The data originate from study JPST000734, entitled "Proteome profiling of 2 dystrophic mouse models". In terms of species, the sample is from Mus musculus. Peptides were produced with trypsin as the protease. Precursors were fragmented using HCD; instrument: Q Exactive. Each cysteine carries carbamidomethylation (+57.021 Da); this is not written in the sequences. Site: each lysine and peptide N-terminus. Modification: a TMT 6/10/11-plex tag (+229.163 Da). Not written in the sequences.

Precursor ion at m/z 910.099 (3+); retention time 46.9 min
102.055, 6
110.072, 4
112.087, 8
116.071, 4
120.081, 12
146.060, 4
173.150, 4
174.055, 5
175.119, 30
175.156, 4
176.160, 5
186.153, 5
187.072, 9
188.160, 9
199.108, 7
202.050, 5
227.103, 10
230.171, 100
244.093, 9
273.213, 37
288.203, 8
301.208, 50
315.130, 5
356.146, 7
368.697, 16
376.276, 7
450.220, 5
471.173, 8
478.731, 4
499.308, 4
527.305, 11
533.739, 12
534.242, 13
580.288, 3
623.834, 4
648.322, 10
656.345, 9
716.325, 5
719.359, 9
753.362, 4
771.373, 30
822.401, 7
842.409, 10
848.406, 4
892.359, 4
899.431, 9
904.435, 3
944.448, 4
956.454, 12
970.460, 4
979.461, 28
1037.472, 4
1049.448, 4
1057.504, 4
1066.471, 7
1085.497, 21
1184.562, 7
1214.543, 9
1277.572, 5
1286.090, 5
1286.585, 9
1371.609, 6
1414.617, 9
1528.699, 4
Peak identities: y1 (175.119) | y6^2+ (368.697) | y12^2+ (716.325) | y14^2+ (822.401) | y18^2+ (979.461) | y22^2+ (1214.543) | b1 (301.208) | b3 (527.305) | b4 (656.345) | b5 (771.373) | b6 (842.409) | b7 (899.431) | b8 (956.454) | b9 (1085.497) | b10 (1184.562) | y5-NH3 (648.322) | y6-NH3 (719.359) | y7-NH3 (848.406) | y8-NH3 (1066.471) | y8-NH3^2+ (533.739) | y12-NH3 (1414.617) | y18-H2O^2+ (970.460) | b5-H2O (753.362) | a1 (273.213) | a3 (499.308) | a9 (1057.504) | internal DA (187.072) | internal PE-CO (199.108) | internal PE (227.103) | internal DAG (244.093) | internal AGGE (315.130) | internal PEE (356.146) | internal PEED (471.173) | imm. E (102.055) | imm. R-NH3 (112.087) | imm. F (120.081) | cleaved tag (230.171) | y8-NH3^2+ M+1 (534.242)
Assignment: APEEDAGGEVLGGSFW(+31.99)EAGNYRR, 0.90
PTMs: dioxidation on W16 | Monoisotopic mass: 2727.2728 Da | Matched intensity: 81% | Cleavages seen: 12 of 22 | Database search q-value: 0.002 | From protein: Protein kinase C and casein kinase II substrate protein 3 (Pacsin3, Q99JB8)